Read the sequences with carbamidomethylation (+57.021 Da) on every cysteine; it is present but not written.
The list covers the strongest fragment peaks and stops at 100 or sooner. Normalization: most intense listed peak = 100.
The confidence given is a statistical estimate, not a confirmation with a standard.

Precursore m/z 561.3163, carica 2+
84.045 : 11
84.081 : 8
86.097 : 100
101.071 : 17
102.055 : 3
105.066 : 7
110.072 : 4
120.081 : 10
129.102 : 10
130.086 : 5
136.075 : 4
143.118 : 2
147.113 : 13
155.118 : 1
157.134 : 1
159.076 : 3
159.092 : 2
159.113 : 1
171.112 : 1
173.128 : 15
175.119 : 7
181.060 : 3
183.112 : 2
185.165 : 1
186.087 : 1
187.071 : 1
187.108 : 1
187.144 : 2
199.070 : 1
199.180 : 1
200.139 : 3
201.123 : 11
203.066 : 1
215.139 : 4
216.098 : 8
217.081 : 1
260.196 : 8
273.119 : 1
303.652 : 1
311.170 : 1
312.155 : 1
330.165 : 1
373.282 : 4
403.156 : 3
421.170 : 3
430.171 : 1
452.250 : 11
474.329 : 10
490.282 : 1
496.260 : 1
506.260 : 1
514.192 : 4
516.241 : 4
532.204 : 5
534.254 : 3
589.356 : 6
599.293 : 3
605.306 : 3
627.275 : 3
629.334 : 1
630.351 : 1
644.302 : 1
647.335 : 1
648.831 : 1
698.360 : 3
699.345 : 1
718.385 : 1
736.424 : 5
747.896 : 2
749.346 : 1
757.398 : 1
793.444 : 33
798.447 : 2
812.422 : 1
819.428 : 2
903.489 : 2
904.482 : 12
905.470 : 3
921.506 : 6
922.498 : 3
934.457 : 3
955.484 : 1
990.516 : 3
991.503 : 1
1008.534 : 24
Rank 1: ISQGFDTLLK
Assignment confidence: secure
Mods: none
Theoretical neutral mass: 1120.6128 Da
Precursor error: +4.7 ppm
Matched intensity: 77%
Cleavages seen: 9 of 9
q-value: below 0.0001
Residues the ladder does not order: none
Peak annotations: immonium L/I (86.097), y7 (793.444), y9 (1008.534), immonium Q (101.071), a2 (173.128), y1 (147.113), y8-NH3 (904.482), b2 (201.123), y8-H2O(2+) (452.250), immonium Q-NH3 (84.045), y1-H2O (129.102), immonium F (120.081), y4 (474.329), immonium K-NH3 (84.081), internal SQ (216.098), y2 (260.196), y8 (921.506), y5 (589.356), y6 (736.424), y1-NH3 (130.086), y3 (373.282), internal TL (215.139), b5-NH3 (516.241), internal GFDT (421.170), y9-H2O (990.516), y8-H2O (903.489), b2-H2O (183.112), internal TL-CO (187.144), b3-H2O (311.170), internal QG (186.087), internal SQG (273.119), internal DTL (330.165), b7 (749.346), internal DT-H2O (199.070), y9-NH3 (991.503), internal DT (217.081), y9-NH3(2+) (496.260), b3-NH3 (312.155)

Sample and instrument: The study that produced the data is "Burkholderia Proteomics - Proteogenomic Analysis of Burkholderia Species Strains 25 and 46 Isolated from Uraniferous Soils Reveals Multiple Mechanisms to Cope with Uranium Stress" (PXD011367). The analysed material came from Burkholderia sp. H5.7(2011). Conditions of this sample: strain: SRS-46; genome: SAMN08567954; material: cells; treatment: uranyl nitrate; dose: 1000 µM uranium; time: 1 day; medium: 4 M medium with 0.04% yeast extract. Peptides were generated by digestion with trypsin. Measurements were performed with Q Exactive as the instrument.